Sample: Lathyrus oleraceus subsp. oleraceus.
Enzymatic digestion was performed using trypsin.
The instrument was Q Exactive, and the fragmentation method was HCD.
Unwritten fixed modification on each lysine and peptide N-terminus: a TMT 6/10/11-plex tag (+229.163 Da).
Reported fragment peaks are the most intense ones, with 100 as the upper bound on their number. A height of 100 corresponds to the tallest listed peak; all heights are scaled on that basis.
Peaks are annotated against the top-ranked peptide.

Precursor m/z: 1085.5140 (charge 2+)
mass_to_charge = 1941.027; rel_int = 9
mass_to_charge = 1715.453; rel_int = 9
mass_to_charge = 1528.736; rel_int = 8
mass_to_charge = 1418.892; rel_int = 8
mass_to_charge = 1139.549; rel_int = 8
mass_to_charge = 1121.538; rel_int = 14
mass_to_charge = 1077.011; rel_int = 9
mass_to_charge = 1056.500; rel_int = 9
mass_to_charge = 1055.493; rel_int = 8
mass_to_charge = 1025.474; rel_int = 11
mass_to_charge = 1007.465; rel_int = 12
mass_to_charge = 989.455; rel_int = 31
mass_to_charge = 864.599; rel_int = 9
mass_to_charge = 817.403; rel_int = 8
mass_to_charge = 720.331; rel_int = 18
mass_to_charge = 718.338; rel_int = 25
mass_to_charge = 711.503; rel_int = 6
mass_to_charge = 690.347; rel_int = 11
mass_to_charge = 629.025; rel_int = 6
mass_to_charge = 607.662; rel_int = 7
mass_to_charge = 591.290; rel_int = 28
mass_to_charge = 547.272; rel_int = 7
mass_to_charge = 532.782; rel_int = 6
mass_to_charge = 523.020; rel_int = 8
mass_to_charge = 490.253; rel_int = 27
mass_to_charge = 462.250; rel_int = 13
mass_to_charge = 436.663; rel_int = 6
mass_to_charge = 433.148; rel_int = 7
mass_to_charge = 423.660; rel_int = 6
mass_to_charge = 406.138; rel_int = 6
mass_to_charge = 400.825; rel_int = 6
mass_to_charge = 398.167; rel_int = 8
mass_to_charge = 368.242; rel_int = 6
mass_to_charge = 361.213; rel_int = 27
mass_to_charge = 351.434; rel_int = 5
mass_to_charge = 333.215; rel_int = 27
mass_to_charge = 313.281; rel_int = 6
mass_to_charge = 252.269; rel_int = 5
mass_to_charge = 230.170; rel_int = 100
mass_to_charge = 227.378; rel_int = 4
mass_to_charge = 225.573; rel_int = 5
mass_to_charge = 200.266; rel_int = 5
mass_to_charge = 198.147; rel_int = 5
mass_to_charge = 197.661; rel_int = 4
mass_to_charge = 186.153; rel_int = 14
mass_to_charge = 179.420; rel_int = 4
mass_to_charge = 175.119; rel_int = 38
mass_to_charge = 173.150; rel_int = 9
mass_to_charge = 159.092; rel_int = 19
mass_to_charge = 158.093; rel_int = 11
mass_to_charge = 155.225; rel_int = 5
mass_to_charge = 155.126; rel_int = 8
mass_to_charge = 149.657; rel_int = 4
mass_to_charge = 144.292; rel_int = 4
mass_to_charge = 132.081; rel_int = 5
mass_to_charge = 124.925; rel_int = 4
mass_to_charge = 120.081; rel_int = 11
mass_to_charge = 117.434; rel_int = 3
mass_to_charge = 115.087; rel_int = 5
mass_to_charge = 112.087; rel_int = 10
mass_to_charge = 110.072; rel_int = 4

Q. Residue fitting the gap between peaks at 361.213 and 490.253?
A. A difference of 129.040 is observed; it matches glutamate (E), residue mass 129.043.

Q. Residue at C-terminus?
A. It is arginine (R).

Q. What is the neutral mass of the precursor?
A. Neutral mass: 2169.013 Da; formula: (m/z − 1.00728) × 2.

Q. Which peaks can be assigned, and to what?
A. 175.119 y_1, 462.250 y_3, 591.290 y_4, 720.331 y_5, 361.213 b_1, 490.253 b_2, 547.272 b_3, 718.338 b_5, 817.403 b_6, 989.455 b_8, 158.093 y_1-NH3, 333.215 a_1, 690.347 a_5, 1077.011 precursor-NH3++, 112.087 imm. R-NH3, 120.081 imm. F, 159.092 imm. W, 230.170 whole tag

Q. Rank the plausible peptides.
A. MEGGNVGDTGFREETWR - 99%

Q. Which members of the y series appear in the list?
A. y1, y3, y4 and y5.

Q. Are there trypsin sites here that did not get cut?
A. 1, located after R12.